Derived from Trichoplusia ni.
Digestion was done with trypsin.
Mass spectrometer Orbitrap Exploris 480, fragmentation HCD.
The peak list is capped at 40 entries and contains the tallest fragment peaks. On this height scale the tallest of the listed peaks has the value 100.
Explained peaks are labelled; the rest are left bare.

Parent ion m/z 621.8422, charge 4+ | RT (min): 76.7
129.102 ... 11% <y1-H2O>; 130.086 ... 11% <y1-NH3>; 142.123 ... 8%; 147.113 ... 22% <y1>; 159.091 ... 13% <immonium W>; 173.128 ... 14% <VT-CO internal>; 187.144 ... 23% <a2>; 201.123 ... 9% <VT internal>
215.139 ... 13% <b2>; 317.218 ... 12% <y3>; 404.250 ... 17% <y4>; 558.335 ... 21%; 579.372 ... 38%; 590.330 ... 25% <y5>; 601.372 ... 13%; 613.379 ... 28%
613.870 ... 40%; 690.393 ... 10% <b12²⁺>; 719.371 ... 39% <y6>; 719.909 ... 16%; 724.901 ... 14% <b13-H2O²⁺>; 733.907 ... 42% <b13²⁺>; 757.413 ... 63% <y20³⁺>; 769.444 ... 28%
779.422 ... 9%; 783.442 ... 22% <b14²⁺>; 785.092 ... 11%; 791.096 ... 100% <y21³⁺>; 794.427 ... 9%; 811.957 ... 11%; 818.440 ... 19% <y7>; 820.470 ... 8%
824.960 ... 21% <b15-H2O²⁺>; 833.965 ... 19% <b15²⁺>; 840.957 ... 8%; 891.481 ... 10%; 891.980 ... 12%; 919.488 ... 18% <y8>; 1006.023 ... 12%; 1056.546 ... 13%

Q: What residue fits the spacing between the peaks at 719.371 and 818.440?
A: The interval measures 99.069 and matches valine (V), residue mass 99.068.

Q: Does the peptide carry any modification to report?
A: No.

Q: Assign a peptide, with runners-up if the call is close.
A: ITTQQRPVRAVESVTVEWSGIK
Confidence in the match: 99%

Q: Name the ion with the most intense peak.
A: m/z 791.096 is y21³⁺: the last 21 residues (TTQQRPVRAVESVTVEWSGIK), charge 3+.